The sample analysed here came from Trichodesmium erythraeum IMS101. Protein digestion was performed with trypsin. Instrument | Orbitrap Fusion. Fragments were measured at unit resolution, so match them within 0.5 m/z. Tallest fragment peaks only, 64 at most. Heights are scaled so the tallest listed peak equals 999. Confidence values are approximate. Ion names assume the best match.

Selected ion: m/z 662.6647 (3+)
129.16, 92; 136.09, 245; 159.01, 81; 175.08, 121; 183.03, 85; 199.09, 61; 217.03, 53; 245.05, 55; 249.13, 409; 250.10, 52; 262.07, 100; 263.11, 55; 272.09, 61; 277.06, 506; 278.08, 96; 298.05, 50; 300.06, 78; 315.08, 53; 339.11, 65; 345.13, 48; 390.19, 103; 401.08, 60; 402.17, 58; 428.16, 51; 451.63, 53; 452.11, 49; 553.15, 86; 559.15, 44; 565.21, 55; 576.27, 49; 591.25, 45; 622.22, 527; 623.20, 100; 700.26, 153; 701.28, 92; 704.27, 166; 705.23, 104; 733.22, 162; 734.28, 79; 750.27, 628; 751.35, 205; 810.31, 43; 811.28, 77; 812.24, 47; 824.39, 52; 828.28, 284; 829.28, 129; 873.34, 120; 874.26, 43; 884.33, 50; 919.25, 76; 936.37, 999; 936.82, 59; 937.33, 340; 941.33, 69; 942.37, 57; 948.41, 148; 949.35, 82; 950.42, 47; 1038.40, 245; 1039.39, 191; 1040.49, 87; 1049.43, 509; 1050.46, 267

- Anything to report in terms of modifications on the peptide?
  Yes. Modification entry: oxidation on M8.

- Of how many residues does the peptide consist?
  Residues: 16.

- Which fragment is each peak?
  175.08  y1 +R
452.11  y3 +NY
553.15  y4 +T
277.06  y4^2+
700.26  y5 +F
828.28  y6 +Q
941.33  y7 +L
1038.40  y8 +P
873.34  y14^2+
936.82  y15^2+ +K
704.27  b6
948.41  b8 +PM[Oxidation]
810.31  y6-18
811.28  y6-17
136.09  imm(Y)
701.28  y5 13C
812.24  y6-17 13C
829.28  y6 13C
949.35  b8 13C
1039.39  y8 13C

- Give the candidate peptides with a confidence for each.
  LKAEDFPM[Oxidation]PLQFTNYR, very strong

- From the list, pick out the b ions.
  b6 and b8.

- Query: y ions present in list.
  y1, y3, y4, y5, y6, y7, y8, y14 and y15.

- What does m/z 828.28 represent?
  At m/z 828.28 the ion is y6, which denotes the last 6 residues (QFTNYR), charge 1+.